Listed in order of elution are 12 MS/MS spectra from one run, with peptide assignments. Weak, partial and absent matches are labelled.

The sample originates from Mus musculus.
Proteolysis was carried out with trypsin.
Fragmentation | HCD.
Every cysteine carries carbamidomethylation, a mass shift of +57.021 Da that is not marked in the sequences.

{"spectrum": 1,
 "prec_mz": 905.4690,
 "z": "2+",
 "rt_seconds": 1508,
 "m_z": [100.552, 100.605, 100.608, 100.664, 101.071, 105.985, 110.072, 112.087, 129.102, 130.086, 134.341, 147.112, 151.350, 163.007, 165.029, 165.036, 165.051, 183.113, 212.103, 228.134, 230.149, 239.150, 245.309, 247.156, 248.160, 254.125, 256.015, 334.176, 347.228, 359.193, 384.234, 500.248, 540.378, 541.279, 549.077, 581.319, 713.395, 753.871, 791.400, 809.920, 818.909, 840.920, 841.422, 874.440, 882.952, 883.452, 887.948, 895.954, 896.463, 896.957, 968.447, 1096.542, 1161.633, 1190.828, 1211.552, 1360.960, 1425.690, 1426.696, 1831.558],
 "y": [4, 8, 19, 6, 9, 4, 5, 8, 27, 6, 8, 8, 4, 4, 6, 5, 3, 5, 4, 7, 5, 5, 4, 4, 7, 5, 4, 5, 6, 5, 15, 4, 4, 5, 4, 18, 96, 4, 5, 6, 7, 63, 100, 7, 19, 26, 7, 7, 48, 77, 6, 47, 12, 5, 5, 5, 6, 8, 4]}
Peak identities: 147.112 y1 | 248.160 y2 | 1096.542 y10 | 1211.552 y11 | 1425.690 y13 | 791.400 y14²⁺ | 228.134 b2 | 384.234 b3 | 713.395 b6 | 129.102 y1-H2O | 130.086 y1-NH3 | 230.149 y2-H2O | 359.193 y3-NH3 | 895.954 p-H2O²⁺ | 896.463 p-NH3²⁺ | 101.071 Q immonium | 112.087 R-NH3 immonium | 896.957 p-NH3²⁺ M+1 | 1426.696 y13 M+1
Peptide: INRTLDTTGRMSSQTK with an M+1 precursor
Confidence in the match: 0.90
Also possible: none
Modified residues: none | Chemical formula: C72H129N25O27S | Calculated mass: 1807.9210 Da | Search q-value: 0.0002

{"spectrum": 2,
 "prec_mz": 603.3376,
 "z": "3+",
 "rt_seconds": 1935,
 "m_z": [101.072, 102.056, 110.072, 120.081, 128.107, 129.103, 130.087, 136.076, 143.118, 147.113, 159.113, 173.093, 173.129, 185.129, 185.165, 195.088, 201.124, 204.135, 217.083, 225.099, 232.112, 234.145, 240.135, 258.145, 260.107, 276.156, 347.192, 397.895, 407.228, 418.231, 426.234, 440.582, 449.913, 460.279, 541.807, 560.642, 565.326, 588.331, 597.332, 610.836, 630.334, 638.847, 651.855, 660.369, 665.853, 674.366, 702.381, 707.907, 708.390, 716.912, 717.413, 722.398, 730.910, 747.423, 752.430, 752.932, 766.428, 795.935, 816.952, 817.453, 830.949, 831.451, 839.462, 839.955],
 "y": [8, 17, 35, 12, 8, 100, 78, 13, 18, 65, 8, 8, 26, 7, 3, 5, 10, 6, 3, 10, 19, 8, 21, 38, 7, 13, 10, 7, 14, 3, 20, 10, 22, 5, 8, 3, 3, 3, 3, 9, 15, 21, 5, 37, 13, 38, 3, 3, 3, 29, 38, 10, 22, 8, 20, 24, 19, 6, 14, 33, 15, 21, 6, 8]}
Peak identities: 147.113 y1 | 276.156 y2 | 347.192 y3 | 460.279 y4 | 588.331 y6 | 201.124 b2 | 258.145 b3 | 541.807 b10²⁺ | 638.847 b12²⁺ | 674.366 b13²⁺ | 730.910 b14²⁺ | 766.428 b15²⁺ | 830.949 b16²⁺ | 129.103 y1-H2O | 130.087 y1-NH3 | 660.369 y12-NH3²⁺ | 240.135 b3-H2O | 630.334 b12-NH3²⁺ | 665.853 b13-NH3²⁺ | 722.398 b14-NH3²⁺ | 173.129 a2 | 597.332 p-NH3³⁺ | 185.129 internal AL | 195.088 internal GH | 102.056 E immonium | 110.072 H immonium | 831.451 b16²⁺ M+1
Peptide: VTGVNRRELGHGALAEK with an M+1 precursor
Confidence in the match: 0.99
Also possible: none
Modified residues: none | Chemical formula: C76H131N27O24 | Calculated mass: 1805.9860 Da | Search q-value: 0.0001

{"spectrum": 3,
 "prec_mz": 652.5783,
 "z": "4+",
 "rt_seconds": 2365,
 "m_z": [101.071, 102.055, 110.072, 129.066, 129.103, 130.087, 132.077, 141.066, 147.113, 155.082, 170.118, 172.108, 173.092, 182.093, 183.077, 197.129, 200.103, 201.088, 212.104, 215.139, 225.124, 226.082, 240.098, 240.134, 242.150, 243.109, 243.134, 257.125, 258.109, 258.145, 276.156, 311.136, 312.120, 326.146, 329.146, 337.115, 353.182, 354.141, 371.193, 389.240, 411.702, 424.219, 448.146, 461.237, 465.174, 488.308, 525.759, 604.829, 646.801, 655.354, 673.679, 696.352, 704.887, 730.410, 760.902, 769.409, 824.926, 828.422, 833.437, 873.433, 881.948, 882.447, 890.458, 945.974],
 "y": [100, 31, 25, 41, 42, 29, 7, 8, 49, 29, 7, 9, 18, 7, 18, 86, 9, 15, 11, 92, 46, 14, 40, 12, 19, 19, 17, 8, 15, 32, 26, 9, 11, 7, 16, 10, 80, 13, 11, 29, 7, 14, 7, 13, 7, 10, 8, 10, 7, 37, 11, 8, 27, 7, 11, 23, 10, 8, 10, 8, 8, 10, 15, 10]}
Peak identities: 147.113 y1 | 276.156 y2 | 389.240 y3 | 488.308 y4 | 730.410 y6 | 604.829 y10²⁺ | 655.354 y11²⁺ | 704.887 y12²⁺ | 769.409 y13²⁺ | 833.437 y14²⁺ | 890.458 y15²⁺ | 243.134 b2 | 371.193 b3 | 129.103 y1-H2O | 130.087 y1-NH3 | 258.145 y2-H2O | 760.902 y13-NH3²⁺ | 824.926 y14-NH3²⁺ | 881.948 y15-NH3²⁺ | 945.974 y16-NH3²⁺ | 225.124 b2-H2O | 353.182 b3-H2O | 424.219 b4-H2O | 102.055 a1 | 215.139 a2 | 172.108 internal QA-CO | 173.092 internal AE-CO | 183.077 internal AE-H2O | 200.103 internal QA | 201.088 internal AE | 240.098 internal EQ-H2O | 242.150 internal LQ | 243.109 internal QN | 257.125 internal QQ | 258.109 internal EQ | 311.136 internal QAE-H2O | 329.146 internal QAE | 101.071 Q immonium | 110.072 H immonium | 882.447 y15-NH3²⁺ M+1
Peptide: ELQAEQQNQEVTGRHQNQVLEK with an M+1 precursor
Confidence in the match: 0.98
Also possible: none
Modified residues: none | Chemical formula: C107H176N36O40 | Calculated mass: 2605.2845 Da | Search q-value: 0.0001

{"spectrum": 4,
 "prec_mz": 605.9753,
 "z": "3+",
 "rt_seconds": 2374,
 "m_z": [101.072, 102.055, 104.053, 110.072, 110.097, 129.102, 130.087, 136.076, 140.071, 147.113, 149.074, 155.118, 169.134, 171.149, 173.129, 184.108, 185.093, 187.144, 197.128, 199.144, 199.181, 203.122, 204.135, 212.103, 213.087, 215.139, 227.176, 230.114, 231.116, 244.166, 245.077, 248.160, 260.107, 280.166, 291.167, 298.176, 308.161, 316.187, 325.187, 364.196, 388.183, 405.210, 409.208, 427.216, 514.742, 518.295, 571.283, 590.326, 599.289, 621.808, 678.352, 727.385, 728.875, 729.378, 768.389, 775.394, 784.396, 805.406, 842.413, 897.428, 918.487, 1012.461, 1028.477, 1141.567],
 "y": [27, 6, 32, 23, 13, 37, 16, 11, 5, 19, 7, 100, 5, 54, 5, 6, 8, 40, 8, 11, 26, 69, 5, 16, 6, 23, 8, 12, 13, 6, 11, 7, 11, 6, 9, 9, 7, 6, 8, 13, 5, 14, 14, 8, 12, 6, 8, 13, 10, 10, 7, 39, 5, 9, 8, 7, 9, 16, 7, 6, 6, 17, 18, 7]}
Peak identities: 147.113 y1 | 248.160 y2 | 590.326 y5 | 727.385 y6 | 364.196 y6²⁺ | 842.413 y7 | 1028.477 y9 | 514.742 y9²⁺ | 1141.567 y10 | 571.283 y10²⁺ | 621.808 y11²⁺ | 678.352 y12²⁺ | 728.875 y13²⁺ | 231.116 b2 | 129.102 y1-H2O | 130.087 y1-NH3 | 203.122 a2 | 298.176 internal TLT-H2O | 316.187 internal TLT | 101.072 Q immonium | 102.055 E immonium | 104.053 M immonium | 110.072 H immonium | 729.378 y13²⁺ M+1
Peptide: VMQTLTLGEDHGRETK with an M+1 precursor
Confidence in the match: 0.99
Also possible: none
Modified residues: none | Chemical formula: C75H127N23O27S | Calculated mass: 1813.8992 Da | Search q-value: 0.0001

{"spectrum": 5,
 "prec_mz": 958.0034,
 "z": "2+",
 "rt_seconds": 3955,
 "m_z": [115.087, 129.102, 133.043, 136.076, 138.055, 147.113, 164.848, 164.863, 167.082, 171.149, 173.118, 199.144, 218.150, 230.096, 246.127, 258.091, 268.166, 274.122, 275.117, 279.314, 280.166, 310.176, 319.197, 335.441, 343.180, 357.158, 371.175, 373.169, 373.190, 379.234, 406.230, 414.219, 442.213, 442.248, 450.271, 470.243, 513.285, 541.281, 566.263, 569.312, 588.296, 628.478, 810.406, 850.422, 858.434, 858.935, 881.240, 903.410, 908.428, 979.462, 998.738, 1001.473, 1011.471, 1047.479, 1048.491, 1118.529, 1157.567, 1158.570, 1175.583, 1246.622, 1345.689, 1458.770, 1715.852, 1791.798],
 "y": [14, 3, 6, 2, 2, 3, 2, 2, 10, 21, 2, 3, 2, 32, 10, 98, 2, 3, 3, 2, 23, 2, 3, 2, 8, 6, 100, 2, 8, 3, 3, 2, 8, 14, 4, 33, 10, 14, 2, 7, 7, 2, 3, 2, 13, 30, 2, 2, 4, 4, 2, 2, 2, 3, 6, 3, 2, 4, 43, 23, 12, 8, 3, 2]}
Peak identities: 147.113 y1 | 218.150 y2 | 319.197 y3 | 406.230 y4 | 566.263 y5 | 908.428 y8 | 979.462 y9 | 1175.583 y11 | 588.296 y11²⁺ | 1246.622 y12 | 1345.689 y13 | 1458.770 y14 | 1715.852 y16 | 858.434 y16²⁺ | 199.144 b2 | 569.312 b5 | 129.102 y1-H2O | 1157.567 y11-H2O | 171.149 a2 | 268.166 internal VAP | 357.158 internal VPC | 371.175 internal PCL | 373.190 internal CLV | 470.243 internal VPCL | 541.281 internal PCLVA | 133.043 C(cam) immonium | 858.935 y16²⁺ M+1 | 1158.570 y11-H2O M+1
Peptide: VVPCLVAPVAGRECSTAK with an M+1 precursor
Confidence in the match: 0.99
Also possible: none
Modified residues: only the fixed ones | Chemical formula: C81H140N24O25S2 | Calculated mass: 1912.9863 Da | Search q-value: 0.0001

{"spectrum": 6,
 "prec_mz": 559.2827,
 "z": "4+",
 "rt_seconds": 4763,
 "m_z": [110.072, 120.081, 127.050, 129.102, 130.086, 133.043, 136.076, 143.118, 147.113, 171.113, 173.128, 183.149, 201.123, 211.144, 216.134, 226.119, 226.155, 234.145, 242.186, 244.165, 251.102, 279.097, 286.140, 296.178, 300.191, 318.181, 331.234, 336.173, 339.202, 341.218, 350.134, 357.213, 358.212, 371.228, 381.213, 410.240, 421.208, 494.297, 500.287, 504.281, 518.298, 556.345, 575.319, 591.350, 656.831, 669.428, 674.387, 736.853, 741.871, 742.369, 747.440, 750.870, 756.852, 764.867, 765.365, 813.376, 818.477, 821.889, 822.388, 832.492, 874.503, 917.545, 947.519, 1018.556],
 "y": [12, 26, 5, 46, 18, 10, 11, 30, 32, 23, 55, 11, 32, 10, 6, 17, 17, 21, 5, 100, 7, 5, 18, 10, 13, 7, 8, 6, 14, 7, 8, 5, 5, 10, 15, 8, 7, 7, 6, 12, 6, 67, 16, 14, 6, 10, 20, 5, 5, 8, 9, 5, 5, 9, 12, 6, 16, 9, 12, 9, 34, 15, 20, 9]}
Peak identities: 147.113 y1 | 234.145 y2 | 381.213 y3 | 494.297 y4 | 591.350 y5 | 296.178 y5²⁺ | 736.853 b13²⁺ | 765.365 b14²⁺ | 822.388 b15²⁺ | 129.102 y1-H2O | 130.086 y1-NH3 | 216.134 y2-H2O | 756.852 b14-NH3²⁺ | 813.376 b15-H2O²⁺ | 133.043 a1 | 286.140 internal LN[Deamidated]G | 358.212 internal PLF | 120.081 F immonium
Peptide: CGAENIRRAESLN[Deamidated]GNPLFSK
Confidence in the match: 0.60
Also possible: CGAENIRRAESLNGNPLFSK with an M+1 precursor (confidence 0.15); CGAEN[Deamidated]IRRAESLNGNPLFSK (confidence 0.10)
A deamidated peptide is hard to tell from a heavier isotope of the unmodified one.

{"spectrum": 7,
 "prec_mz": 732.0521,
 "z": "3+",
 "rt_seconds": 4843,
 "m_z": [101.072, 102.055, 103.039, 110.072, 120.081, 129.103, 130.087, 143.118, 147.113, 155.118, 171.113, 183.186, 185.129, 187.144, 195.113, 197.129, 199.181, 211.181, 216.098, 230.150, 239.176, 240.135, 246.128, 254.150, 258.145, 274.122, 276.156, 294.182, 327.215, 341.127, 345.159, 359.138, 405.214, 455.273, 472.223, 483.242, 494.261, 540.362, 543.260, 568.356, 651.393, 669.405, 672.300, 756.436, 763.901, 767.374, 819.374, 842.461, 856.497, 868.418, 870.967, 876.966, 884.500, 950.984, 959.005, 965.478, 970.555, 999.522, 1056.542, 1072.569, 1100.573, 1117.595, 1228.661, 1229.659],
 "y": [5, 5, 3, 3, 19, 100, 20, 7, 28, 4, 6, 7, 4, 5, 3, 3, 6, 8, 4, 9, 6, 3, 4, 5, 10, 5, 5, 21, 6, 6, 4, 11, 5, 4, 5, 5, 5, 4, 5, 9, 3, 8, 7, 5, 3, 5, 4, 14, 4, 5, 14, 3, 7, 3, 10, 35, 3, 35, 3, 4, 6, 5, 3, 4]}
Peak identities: 147.113 y1 | 294.182 y2 | 494.261 y4 | 767.374 y6 | 868.418 y7 | 965.478 y8 | 483.242 y8²⁺ | 171.113 b2 | 327.215 b3 | 455.273 b4 | 568.356 b5 | 669.405 b6 | 756.436 b7 | 884.500 b8 | 999.522 b9 | 1100.573 b10 | 1228.661 b11 | 129.103 y1-H2O | 130.087 y1-NH3 | 405.214 y3-H2O | 651.393 b6-H2O | 876.966 b16-H2O²⁺ | 143.118 a2 | 540.362 a5 | 856.497 a8 | 1072.569 a10 | 185.129 internal LA | 216.098 internal SQ | 230.150 internal TK | 246.128 internal CL-CO | 274.122 internal CL | 341.127 internal PTC-H2O | 345.159 internal CLA | 359.138 internal PTC | 472.223 internal PTCL | 543.260 internal PTCLA | 672.300 internal PTCLAE | 101.072 Q immonium | 102.055 E immonium | 120.081 F immonium | 1229.659 b11 M+1
Peptide: GIRQLTSQDTKPTCLAEFK with an M+1 precursor
Confidence in the match: 0.99
Also possible: none
Modified residues: only the fixed ones | Chemical formula: C94H157N27O31S | Calculated mass: 2192.1260 Da | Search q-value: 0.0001

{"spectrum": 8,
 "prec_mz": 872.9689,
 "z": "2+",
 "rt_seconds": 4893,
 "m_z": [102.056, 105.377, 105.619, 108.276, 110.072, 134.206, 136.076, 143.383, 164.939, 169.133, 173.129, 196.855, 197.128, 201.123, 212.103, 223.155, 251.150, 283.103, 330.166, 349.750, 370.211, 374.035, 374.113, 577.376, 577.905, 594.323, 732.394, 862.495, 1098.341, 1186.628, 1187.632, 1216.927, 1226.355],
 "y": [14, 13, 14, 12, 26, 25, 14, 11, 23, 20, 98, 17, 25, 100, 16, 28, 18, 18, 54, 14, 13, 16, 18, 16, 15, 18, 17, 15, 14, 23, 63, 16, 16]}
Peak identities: 1186.628 y10 | 201.123 b2 | 330.166 b3 | 173.129 a2 | 102.056 E immonium | 1187.632 y10 M+1
Peptide: SLELNPNNCTALLRK with an M+2 precursor
Confidence in the match: 0.55
Also possible: none

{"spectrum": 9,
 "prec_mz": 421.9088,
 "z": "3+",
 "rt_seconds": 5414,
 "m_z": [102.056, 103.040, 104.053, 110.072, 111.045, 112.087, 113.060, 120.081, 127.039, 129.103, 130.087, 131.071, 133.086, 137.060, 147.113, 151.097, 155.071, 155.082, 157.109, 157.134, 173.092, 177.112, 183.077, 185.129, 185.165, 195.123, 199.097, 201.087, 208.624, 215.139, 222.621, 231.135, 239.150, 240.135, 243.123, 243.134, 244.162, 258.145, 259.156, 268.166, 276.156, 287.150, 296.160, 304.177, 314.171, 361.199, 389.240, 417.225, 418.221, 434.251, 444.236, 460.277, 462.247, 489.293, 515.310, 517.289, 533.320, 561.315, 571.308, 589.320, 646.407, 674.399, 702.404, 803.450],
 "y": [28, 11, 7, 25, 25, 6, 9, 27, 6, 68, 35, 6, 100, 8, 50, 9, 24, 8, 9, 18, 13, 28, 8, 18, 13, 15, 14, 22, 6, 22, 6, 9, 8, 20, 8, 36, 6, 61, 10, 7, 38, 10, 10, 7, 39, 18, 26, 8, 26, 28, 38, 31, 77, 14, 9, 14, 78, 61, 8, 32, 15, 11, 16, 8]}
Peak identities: 147.113 y1 | 276.156 y2 | 389.240 y3 | 195.123 y3²⁺ | 460.277 y4 | 589.320 y5 | 702.404 y6 | 304.177 b2 | 361.199 b3 | 462.247 b4 | 561.315 b5 | 674.399 b6 | 129.103 y1-H2O | 130.087 y1-NH3 | 258.145 y2-H2O | 571.308 y5-H2O | 287.150 b2-NH3 | 444.236 b4-H2O | 222.621 b4-H2O²⁺ | 434.251 a4 | 533.320 a5 | 646.407 a6 | 157.134 internal AL-CO | 173.092 internal EA-CO | 183.077 internal EA-H2O | 185.129 internal AL | 201.087 internal EA | 215.139 internal LE-CO | 243.134 internal LE | 296.160 internal LEA-H2O | 314.171 internal LEA | 102.056 E immonium | 112.087 R-NH3 immonium | 120.081 F immonium
Peptide: RFGTVLEALEK with an M+1 precursor
Confidence in the match: 0.99
Also possible: none
Modified residues: none | Chemical formula: C57H95N15O17 | Calculated mass: 1261.7030 Da | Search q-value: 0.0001

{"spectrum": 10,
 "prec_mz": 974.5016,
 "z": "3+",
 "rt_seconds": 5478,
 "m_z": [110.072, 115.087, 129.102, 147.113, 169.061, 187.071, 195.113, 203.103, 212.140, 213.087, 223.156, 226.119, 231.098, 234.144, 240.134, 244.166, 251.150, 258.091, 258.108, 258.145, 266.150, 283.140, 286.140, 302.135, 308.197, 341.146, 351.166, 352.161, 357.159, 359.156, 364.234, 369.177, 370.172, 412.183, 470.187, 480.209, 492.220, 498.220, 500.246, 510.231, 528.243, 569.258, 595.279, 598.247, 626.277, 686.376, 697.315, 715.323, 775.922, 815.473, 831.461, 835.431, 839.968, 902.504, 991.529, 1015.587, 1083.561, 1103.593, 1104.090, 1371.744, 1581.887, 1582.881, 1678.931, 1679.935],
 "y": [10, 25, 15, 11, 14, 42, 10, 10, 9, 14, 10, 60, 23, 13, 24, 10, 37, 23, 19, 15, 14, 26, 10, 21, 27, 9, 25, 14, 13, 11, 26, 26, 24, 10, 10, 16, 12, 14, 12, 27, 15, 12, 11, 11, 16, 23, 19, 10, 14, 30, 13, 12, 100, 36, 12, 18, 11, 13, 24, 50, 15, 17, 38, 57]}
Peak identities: 147.113 y1 | 234.144 y2 | 815.473 y8 | 902.504 y9 | 1015.587 y10 | 1371.744 y13 | 686.376 y13²⁺ | 1581.887 y15 | 1678.931 y16 | 839.968 y16²⁺ | 1103.593 y22²⁺ | 187.071 b2 | 286.140 b3 | 715.323 b8 | 129.102 y1-H2O | 831.461 y16-NH3²⁺ | 169.061 b2-H2O | 369.177 b4-H2O | 498.220 b5-H2O | 569.258 b6-H2O | 626.277 b7-H2O | 697.315 b8-H2O | 258.145 a3 | 195.113 internal PP | 203.103 internal TE-CO | 213.087 internal TE-H2O | 226.119 internal PQ | 231.098 internal TE | 258.091 internal PC | 258.108 internal EAG | 266.150 internal APP | 283.140 internal PQG | 302.135 internal TEA | 308.197 internal PPL | 357.159 internal PCV | 359.156 internal TEAG | 370.172 internal PQGS | 528.243 internal PQGSSA | 1104.090 y22²⁺ M+1 | 1582.881 y15 M+1 | 1679.935 y16 M+1
Peptide: EGVTEAGAPQGSSAPPLPCVLSPSRVAASK with an M+1 precursor
Confidence in the match: 0.90
Also possible: none
Modified residues: only the fixed ones | Chemical formula: C124H206N36O43S | Calculated mass: 2919.4760 Da | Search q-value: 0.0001

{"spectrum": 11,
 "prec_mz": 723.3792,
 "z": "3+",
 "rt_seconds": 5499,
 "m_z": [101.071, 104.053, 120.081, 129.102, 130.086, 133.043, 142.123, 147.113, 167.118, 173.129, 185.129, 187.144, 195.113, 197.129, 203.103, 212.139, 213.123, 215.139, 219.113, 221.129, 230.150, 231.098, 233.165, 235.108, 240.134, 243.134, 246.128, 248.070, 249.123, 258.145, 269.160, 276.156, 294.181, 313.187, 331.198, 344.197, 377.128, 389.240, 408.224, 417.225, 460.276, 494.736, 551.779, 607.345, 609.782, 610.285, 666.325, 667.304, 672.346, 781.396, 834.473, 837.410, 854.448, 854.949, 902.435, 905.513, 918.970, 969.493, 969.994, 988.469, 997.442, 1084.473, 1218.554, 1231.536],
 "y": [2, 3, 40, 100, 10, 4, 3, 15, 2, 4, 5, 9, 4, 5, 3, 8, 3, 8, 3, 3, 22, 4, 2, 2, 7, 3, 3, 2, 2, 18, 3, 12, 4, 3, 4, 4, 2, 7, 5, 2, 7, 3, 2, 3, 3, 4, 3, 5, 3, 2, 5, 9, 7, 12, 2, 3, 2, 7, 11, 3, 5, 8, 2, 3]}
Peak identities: 147.113 y1 | 276.156 y2 | 389.240 y3 | 460.276 y4 | 607.345 y5 | 834.473 y8 | 905.513 y9 | 854.448 y16²⁺ | 918.970 y17²⁺ | 969.493 y18²⁺ | 230.150 b2 | 331.198 b3 | 129.102 y1-H2O | 130.086 y1-NH3 | 258.145 y2-H2O | 212.139 b2-H2O | 213.123 b2-NH3 | 313.187 b3-H2O | 417.225 internal PYR | 672.346 internal PYRSPA | 104.053 M immonium | 120.081 F immonium | 854.949 y16²⁺ M+1 | 969.994 y18²⁺ M+1
Peptide: TKTEPYRSPAMAGGLFAIEK with an M+1 precursor
Confidence in the match: 0.99
Also possible: none
Modified residues: none | Chemical formula: C97H155N25O29S | Calculated mass: 2166.1143 Da | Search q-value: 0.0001

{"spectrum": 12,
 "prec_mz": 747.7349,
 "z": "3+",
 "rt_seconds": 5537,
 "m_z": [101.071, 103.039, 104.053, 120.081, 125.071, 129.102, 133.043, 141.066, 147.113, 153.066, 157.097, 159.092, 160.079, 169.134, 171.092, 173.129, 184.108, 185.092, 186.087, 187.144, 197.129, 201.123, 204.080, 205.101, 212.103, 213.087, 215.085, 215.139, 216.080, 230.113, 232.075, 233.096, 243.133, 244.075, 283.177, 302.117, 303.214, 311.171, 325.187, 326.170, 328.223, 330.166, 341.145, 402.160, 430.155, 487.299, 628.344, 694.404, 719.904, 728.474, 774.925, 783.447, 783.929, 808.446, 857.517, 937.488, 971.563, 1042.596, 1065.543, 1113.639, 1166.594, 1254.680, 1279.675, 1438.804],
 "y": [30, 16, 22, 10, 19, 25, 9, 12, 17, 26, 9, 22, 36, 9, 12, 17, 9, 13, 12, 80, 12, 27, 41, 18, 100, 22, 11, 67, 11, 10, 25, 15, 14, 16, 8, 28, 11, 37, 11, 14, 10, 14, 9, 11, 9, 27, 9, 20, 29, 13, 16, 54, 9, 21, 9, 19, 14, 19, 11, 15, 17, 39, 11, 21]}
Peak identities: 147.113 y1 | 303.214 y2 | 487.299 y4 | 783.447 y7 | 1254.680 y12 | 233.096 b2 | 129.102 y1-H2O | 215.085 b2-H2O | 302.117 b3-H2O | 205.101 a2 | 101.071 Q immonium | 104.053 M immonium
Peptide: MTSLELPNVPSSSLPAQPSRK with an M+2 precursor
Confidence in the match: 0.90
Also possible: none
Modified residues: none | Chemical formula: C96H163N27O32S | Calculated mass: 2238.1678 Da | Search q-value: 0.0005